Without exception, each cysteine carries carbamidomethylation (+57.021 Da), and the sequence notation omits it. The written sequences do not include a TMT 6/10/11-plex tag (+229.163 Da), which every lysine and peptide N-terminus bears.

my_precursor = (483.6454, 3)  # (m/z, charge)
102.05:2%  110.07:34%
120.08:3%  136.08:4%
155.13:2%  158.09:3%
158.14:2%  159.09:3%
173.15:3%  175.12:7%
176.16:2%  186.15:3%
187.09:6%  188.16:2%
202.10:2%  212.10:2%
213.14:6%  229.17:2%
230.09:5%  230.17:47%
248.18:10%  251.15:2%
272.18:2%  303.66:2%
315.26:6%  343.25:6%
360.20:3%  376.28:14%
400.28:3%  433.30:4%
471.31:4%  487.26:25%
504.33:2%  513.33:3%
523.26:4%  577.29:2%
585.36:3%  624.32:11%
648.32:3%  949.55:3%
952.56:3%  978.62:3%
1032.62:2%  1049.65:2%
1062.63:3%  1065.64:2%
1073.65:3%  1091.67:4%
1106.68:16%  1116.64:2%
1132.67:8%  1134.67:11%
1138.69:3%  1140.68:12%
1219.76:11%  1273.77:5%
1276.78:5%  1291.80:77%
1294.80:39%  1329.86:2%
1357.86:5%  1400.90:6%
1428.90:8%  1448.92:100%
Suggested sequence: LGANMKK
Reliability: fairly high, 90%
Formula: C56[13C]12H120N13[15N]3O15S
Calculated monoisotopic mass: 1447.9153 Da
Error: -0.7 ppm
Precursor neutral mass: 1447.914 Da
Peaks accounted for:
- whole tag, 230.17
- a1, 315.26
- b1, 343.25
- y1, 376.28
- b2, 400.28
- b3, 471.31
- b4, 585.36
- y4, 978.62
- y5-NH3, 1032.62
- y5, 1049.65
- b6, 1073.65
- y6, 1106.68
- parent, 1448.92

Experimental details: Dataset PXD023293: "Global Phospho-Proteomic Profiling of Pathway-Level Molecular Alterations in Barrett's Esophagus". The sample originates from Homo sapiens. Conditions of this sample: material: esophageal biopsy; multiplexed: Barrett's esophagus, paired adjacent normal and non-Barrett's control biopsies. Enzymatic digestion was performed using trypsin. MS used: Q Exactive HF-X. Multiply charged fragments may be listed at their singly charged m/z, since the data were charge-deconvoluted.